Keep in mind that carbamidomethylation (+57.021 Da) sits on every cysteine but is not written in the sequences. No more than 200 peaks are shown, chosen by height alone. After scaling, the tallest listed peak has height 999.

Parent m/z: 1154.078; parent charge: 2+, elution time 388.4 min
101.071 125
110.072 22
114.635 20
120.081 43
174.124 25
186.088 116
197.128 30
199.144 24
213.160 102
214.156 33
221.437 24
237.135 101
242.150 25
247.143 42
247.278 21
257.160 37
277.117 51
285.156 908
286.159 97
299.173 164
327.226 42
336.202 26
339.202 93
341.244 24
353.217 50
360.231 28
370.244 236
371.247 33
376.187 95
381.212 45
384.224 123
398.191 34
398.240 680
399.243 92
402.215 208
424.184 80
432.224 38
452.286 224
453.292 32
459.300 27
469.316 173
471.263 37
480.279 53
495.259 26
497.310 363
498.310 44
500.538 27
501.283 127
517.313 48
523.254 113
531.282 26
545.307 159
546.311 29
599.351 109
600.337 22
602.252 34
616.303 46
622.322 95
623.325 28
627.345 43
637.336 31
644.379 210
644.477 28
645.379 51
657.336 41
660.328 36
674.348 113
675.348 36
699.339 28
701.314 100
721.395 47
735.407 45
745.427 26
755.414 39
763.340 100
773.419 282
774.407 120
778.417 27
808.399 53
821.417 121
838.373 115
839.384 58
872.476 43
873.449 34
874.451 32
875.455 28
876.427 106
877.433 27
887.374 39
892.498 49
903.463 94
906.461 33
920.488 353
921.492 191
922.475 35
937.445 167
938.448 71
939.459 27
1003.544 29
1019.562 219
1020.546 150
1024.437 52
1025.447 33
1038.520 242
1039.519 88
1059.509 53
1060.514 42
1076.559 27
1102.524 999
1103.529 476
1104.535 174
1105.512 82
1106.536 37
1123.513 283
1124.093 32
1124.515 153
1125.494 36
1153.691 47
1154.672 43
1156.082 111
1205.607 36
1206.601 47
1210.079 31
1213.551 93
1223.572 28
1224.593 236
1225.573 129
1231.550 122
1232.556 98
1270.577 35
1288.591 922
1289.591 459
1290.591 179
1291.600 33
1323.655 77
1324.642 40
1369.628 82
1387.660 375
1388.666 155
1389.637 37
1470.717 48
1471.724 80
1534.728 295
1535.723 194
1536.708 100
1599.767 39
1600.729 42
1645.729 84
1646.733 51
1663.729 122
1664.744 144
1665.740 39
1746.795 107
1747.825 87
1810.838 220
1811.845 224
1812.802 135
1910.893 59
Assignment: VGQIVFEFVGEPELM(+15.99)DVHVF 0.99
Calculated mass: 2306.1293 Da
Share of listed intensity explained: 70%
Protein match: Oxidized purine nucleoside triphosphate hydrolase (NUDT1, P36639)
Protein's organism: Homo sapiens
Ion assignments: {"101.071": "imm Q", "110.072": "imm H", "120.081": "imm F", "186.088": "int GQ", "213.160": "int IV", "214.156": "int QI-CO", "237.135": "int VH", "242.150": "int QI", "247.143": "y2-H2O", "257.160": "a3", "277.117": "int FE", "285.156": "b3", "286.159": "b3 iso1", "299.173": "int GQI", "336.202": "int VHV", "360.231": "int IVF", "370.244": "a4", "371.247": "a4 iso1", "376.187": "int VFE", "381.212": "b4-NH3", "398.240": "b4", "399.243": "b4 iso1", "402.215": "y3", "424.184": "int FEF", "469.316": "a5", "480.279": "b5-NH3", "497.310": "b5", "498.310": "b5 iso1", "501.283": "y4", "523.254": "int VFEF", "602.252": "int PELM(+15.99)D", "616.303": "y5", "627.345": "b6-NH3", "644.379": "b6", "645.379": "b6 iso1", "701.314": "int PELM(+15.99)DV", "745.427": "a7", "755.414": "b7-H2O", "763.340": "y6", "773.419": "b7", "876.427": "y7", "877.433": "y7 iso1", "892.498": "a8", "903.463": "b8-NH3", "920.488": "b8", "921.492": "b8 iso1", "1019.562": "b9", "1038.520": "y9-CH4SO", "1039.519": "y9-CH4SO iso1", "1102.524": "y9", "1103.529": "y9 iso1", "1104.535": "y9 iso2", "1205.607": "b11", "1206.601": "b11 iso1", "1213.551": "y10-H2O", "1224.593": "y11-CH4SO", "1231.550": "y10", "1232.556": "y10 iso1", "1270.577": "y11-H2O", "1288.591": "y11", "1289.591": "y11 iso1", "1290.591": "y11 iso2", "1291.600": "y11 iso3", "1323.655": "y12-CH4SO", "1369.628": "y12-H2O", "1387.660": "y12", "1388.666": "y12 iso1", "1470.717": "y13-CH4SO", "1471.724": "y13-CH4SO iso1", "1534.728": "y13", "1535.723": "y13 iso1", "1599.767": "y14-CH4SO", "1810.838": "y15", "1811.845": "y15 iso1"}

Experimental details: The biological material was derived from Homo sapiens. The sample: extract: multidrug inhibitor bead kinase enrichment; method: 2 m monolithic silica-C18 column, Q Exactive. For these spectra the fragmentation method was HCD.